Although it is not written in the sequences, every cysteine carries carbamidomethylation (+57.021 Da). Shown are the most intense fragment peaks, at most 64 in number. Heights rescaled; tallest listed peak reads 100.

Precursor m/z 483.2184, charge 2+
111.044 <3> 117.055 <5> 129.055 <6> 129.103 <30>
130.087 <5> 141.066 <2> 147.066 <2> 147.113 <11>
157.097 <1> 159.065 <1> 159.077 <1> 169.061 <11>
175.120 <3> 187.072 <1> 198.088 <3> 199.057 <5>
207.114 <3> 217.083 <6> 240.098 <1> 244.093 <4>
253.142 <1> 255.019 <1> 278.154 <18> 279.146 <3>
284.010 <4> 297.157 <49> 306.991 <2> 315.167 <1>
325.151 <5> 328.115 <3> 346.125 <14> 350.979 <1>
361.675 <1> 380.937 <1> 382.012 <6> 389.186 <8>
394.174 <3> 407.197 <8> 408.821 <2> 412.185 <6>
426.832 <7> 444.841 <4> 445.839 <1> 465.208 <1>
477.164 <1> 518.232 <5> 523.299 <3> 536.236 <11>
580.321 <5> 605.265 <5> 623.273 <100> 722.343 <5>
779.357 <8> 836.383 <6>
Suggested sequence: EGGVSEEMK (firm, 99%)
Mods: none; Elemental formula: C38H64N10O17S; Calculated monoisotopic mass: 964.4172 Da; Mass error: +5.3 ppm; Share of listed intensity explained: 68%; Cleavages seen: 8 of 8; Protein match: Raftlin (RFTN1, Q14699); Residues: 501-509; Protein's organism: Homo sapiens; Stretches of unproven order: none
Fragment ions:
- y5, 623.273
- y1-H2O, 129.103
- y2, 278.154
- internal-SEE, 346.125
- y4, 536.236
- y1, 147.113
- b2-H2O, 169.061
- y3, 407.197
- y3-H2O, 389.186
- y7, 779.357
- y8, 836.383
- internal-SE, 217.083
- b5-H2O, 412.185
- y6, 722.343
- b4-H2O, 325.151
- y1-NH3, 130.087
- y5-H2O, 605.265
- y4-H2O, 518.232
- b3, 244.093
- internal-SEE-H2O, 328.115
- internal-GV, 157.097
- y6++, 361.675
- b2, 187.072
- internal-SEEM, 477.164
- a2, 159.077

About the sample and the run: The specimen is from Homo sapiens. MS/MS fragmentation: HCD.